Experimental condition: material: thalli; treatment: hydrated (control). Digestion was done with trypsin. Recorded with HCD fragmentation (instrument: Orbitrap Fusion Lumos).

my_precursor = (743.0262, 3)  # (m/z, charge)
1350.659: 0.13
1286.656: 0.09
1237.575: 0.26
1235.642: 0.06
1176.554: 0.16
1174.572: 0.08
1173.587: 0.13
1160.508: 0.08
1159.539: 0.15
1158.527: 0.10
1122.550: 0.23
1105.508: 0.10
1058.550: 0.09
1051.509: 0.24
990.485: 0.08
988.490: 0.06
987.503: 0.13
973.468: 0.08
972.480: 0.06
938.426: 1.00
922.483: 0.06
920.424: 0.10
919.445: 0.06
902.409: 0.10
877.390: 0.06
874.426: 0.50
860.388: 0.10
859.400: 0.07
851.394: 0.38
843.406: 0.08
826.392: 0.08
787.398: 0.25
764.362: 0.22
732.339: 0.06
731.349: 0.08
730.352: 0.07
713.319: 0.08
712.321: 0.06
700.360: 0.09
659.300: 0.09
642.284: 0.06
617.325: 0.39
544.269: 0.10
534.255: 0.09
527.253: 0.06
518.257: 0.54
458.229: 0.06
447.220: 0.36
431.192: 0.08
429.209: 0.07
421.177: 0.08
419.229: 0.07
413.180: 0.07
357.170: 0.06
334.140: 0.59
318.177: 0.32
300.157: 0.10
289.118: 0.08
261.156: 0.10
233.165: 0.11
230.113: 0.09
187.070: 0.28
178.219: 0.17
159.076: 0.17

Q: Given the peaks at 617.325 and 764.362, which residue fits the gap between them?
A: Observed difference: 147.037. Matching residue: methionine (M) with oxidation. Residue mass: 147.035.

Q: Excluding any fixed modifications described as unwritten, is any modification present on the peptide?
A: Reportable modification: yes; oxidation on M15.

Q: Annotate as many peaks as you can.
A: 261.16 is y2 +NK; 318.18 is y3 +G; 518.26 is y5 +AE; 617.33 is y6 +V; 764.36 is y7 +M(ox); 851.39 is y8 +S; 938.43 is y9 +S; 1051.51 is y10 +L; 1122.55 is y11 +A; 1237.58 is y12 +D; 1350.66 is y13 +L; 187.07 is b2 +GE; 334.14 is b3 +F; 447.22 is b4 +L; 534.26 is b5 +S; 990.49 is b9; 1105.51 is b10 +D; 1176.55 is b11 +A; 700.36 is y7-CH4SO; 787.40 is y8-CH4SO; 874.43 is y9-CH4SO; 920.42 is y9-H2O; 1058.55 is y11-CH4SO; 1286.66 is y13-CH4SO; 429.21 is b4-H2O; 859.40 is b8-H2O; 860.39 is b8-NH3; 972.48 is b9-H2O; 973.47 is b9-NH3; 159.08 is a2; 419.23 is a4; 230.11 is internal TQ; 300.16 is internal LDA; 421.18 is internal SSM(ox)V; 431.19 is internal SNTQ

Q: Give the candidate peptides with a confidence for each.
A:
  GEFLSNTQLDALSSM(ox)VAEGNK [99%]

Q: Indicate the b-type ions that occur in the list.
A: b2, b3, b4, b5, b9, b10 and b11.

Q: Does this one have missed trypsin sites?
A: The peptide contains none.